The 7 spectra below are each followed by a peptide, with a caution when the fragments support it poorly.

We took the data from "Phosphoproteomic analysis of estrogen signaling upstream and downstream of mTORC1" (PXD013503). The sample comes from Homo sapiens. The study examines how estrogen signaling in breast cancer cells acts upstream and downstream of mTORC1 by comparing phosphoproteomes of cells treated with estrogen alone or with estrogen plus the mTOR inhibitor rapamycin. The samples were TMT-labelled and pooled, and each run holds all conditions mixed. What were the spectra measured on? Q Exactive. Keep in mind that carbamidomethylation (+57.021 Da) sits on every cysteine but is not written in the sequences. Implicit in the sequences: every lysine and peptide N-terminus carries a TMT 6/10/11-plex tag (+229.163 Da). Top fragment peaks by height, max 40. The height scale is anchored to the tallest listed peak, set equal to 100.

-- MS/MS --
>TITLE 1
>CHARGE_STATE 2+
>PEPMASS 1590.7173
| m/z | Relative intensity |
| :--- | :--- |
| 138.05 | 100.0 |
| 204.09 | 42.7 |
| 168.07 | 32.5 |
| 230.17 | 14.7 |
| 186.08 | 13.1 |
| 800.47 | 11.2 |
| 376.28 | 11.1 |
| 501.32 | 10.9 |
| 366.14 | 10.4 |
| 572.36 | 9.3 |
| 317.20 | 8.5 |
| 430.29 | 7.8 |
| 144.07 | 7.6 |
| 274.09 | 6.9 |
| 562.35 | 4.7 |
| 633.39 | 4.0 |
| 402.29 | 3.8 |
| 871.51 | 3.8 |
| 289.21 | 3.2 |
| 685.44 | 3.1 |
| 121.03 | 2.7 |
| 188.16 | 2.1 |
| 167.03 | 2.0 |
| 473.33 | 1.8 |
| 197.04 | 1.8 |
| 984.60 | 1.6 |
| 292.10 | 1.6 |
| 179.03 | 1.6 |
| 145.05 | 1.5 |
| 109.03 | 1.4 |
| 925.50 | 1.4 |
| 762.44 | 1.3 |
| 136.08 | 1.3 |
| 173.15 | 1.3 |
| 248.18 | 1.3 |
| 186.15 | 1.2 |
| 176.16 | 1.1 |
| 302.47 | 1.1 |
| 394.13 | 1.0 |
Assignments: 230.17 (whole tag), 800.47 (b6), 376.28 (y1), 501.32 (b3), 572.36 (b4), 317.20 (b1), 430.29 (b2), 562.35 (y2), 633.39 (y3), 402.29 (a2), 871.51 (b7), 289.21 (a1), 685.44 (b5), 473.33 (a3), 984.60 (b8), 925.50 (y5), 762.44 (y4), 136.08 (imm(Y))
Putative peptide: SLAALDALNT[Phospho]DDENDEEEYEAWK selected as M+1, probability 75% / SLAALDALNT[Phospho]DDEN[Deamidated]DEEEYEAWK, probability 10% / SLAALDALN[Deamidated]T[Phospho]DDENDEEEYEAWK, probability 10%
The 1 Da shift has two readings: isotope or deamidation.

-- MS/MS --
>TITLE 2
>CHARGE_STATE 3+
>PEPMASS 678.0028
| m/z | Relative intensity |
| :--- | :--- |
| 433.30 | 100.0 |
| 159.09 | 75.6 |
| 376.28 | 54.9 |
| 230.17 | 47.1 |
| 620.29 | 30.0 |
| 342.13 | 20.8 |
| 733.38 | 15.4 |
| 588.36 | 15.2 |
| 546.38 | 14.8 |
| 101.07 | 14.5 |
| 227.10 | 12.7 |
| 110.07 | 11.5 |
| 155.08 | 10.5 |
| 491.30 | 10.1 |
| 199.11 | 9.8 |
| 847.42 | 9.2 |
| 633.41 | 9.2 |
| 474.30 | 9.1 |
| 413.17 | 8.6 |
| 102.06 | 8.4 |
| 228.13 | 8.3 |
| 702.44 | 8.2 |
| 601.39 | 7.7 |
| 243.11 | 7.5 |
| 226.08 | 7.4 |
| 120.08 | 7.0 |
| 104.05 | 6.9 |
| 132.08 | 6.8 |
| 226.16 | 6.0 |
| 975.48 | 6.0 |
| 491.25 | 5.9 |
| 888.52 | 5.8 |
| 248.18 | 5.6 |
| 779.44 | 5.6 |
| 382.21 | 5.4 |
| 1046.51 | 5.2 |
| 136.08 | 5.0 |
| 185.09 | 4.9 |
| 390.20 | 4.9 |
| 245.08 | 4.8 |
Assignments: 433.30 (y2), 159.09 (imm(W)), 376.28 (y1), 230.17 (whole tag), 620.29 (b3), 733.38 (b4), 546.38 (y3), 101.07 (imm(Q)), 847.42 (b5), 633.41 (y4), 102.06 (imm(E)), 228.13 (int. LN), 702.44 (y5-H3PO4), 243.11 (int. NQ), 975.48 (b6), 491.25 (b2), 888.52 (y6-H3PO4), 1046.51 (b7), 390.20 (b1)
Putative peptide: CTELNQAWS[Phospho]SLGK, probability 90% / CTELNQAWSS[Phospho]LGK, probability 5%
Positional isomers that this scan does not fully resolve.
PTMs: phosphorylation on S9

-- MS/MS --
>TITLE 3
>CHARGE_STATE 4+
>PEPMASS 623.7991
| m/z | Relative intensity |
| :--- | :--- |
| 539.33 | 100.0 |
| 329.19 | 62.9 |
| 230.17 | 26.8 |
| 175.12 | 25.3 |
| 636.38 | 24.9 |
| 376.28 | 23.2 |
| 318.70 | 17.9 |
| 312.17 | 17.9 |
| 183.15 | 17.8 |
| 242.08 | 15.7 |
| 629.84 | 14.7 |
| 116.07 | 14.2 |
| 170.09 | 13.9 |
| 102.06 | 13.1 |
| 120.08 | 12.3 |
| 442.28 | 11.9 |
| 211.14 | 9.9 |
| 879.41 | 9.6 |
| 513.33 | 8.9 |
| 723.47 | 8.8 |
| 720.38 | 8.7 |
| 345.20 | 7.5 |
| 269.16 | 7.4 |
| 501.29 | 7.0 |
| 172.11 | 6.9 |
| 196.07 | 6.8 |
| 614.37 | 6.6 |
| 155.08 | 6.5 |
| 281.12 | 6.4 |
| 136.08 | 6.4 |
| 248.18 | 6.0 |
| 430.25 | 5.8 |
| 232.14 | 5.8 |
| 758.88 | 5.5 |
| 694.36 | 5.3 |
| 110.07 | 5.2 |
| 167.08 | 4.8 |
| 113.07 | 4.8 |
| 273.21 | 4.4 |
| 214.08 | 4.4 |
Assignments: 539.33 (y5), 329.19 (y3), 230.17 (whole tag), 175.12 (y1), 636.38 (y6), 318.70 (y6++), 312.17 (y3-NH3), 183.15 (int. PL-CO), 629.84 (b9++), 102.06 (imm(E)), 442.28 (y4), 211.14 (int. PL), 879.41 (b14-H3PO4++), 501.29 (b3), 614.37 (b4), 155.08 (int. PG), 430.25 (b2), 232.14 (y2), 758.88 (b11++), 694.36 (b10++), 273.21 (a1)
Putative peptide: AEALMRELDEEGS[Phospho]DPPLPGR selected as M+1, probability 99%
PTMs: phosphorylation on S13

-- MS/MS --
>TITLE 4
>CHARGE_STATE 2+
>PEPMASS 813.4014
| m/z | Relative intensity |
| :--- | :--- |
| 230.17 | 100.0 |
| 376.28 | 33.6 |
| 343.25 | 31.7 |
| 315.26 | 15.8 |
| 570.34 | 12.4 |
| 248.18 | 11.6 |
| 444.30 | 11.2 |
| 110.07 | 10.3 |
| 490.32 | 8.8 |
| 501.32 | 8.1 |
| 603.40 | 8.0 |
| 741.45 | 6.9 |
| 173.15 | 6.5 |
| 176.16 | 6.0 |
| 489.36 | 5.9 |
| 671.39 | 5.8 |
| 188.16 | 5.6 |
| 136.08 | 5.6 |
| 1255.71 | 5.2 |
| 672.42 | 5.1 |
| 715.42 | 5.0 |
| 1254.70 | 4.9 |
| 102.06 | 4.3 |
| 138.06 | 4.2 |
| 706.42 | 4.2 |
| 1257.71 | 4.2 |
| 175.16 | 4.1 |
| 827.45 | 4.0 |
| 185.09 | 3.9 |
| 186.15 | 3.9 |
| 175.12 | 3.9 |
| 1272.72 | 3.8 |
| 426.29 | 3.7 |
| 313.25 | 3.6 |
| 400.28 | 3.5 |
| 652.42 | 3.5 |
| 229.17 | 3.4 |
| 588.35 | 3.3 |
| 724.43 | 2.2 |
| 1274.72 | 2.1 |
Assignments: 230.17 (whole tag), 376.28 (y1), 343.25 (b1), 315.26 (a1), 570.34 (b4-H2O), 444.30 (b2), 490.32 (y2), 501.32 (b3), 603.40 (y3), 671.39 (b5-H2O), 672.42 (y4-H3PO4), 426.29 (b2-H2O), 588.35 (b4)
Putative peptide: LTGSTS[Phospho]S[Phospho]LNK, probability 35% / LTGST[Phospho]SS[Phospho]LNK, probability 30% / LTGS[Phospho]TSS[Phospho]LNK, probability 25% / LTGST[Phospho]S[Phospho]SLNK, probability 5%
Positional isomers that this scan does not fully resolve.

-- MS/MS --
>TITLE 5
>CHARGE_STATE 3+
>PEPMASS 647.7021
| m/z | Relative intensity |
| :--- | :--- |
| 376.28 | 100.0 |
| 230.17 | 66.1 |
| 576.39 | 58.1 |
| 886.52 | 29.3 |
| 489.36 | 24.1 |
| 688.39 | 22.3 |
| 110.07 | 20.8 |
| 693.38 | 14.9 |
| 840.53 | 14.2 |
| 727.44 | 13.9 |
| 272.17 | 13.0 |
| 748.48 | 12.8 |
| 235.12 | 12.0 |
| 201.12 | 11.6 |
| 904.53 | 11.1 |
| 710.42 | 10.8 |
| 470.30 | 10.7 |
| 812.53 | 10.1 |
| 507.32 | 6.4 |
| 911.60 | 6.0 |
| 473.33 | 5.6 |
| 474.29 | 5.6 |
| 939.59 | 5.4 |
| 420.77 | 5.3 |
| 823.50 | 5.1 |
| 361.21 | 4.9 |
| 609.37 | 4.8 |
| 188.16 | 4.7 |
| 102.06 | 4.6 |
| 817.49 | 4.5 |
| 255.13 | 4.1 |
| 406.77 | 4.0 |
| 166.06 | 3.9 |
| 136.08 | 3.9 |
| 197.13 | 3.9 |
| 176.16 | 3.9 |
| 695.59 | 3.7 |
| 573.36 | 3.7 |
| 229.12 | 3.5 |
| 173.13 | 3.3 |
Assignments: 376.28 (y1), 230.17 (whole tag), 576.39 (y3), 489.36 (y2), 840.53 (b5), 727.44 (b4), 748.48 (y5), 201.12 (int. SI), 904.53 (y7-H3PO4), 710.42 (b4-NH3), 470.30 (b6++), 812.53 (a5), 911.60 (a6), 939.59 (b6), 420.77 (b5++), 823.50 (b5-NH3), 817.49 (y6-H3PO4), 173.13 (int. SI-CO)
Putative peptide: RNLNLVSS[Phospho]TASIK, probability 75% / RNLNLVS[Phospho]STASIK, probability 20%
Positional isomers that this scan does not fully resolve.

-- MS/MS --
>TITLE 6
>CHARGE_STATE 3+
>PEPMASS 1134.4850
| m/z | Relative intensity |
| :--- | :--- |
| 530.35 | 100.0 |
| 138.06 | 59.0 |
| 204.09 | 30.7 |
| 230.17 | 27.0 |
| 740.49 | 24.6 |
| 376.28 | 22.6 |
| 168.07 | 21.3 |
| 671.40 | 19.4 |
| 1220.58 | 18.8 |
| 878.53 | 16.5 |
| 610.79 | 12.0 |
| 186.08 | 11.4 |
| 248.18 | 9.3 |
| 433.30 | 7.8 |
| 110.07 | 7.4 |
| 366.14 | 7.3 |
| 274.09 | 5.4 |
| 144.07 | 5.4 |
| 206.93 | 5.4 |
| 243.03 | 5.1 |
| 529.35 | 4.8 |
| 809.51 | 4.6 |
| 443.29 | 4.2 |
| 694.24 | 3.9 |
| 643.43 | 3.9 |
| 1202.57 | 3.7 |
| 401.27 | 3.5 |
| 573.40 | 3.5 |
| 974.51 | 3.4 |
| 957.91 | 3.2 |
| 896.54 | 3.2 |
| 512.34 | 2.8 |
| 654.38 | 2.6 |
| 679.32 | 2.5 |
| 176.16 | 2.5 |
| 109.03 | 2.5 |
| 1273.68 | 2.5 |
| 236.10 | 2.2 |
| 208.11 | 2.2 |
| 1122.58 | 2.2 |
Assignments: no assignments
Putative peptide: not identified

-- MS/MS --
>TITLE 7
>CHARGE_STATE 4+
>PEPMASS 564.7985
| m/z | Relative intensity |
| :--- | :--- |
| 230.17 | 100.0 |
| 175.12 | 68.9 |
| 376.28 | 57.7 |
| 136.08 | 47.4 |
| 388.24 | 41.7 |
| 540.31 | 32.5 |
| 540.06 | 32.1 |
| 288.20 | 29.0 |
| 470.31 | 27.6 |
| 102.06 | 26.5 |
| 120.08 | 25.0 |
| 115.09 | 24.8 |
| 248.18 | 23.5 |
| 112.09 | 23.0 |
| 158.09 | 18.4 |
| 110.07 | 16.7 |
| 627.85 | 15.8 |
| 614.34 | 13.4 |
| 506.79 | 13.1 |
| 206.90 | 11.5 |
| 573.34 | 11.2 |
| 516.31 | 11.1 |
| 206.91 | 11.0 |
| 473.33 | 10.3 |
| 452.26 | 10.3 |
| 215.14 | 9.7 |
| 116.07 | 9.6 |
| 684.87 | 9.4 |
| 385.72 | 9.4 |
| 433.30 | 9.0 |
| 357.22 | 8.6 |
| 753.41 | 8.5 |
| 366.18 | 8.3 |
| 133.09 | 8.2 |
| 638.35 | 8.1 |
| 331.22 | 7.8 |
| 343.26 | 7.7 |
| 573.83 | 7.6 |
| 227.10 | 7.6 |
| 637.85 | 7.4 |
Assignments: no assignments
Putative peptide: unidentified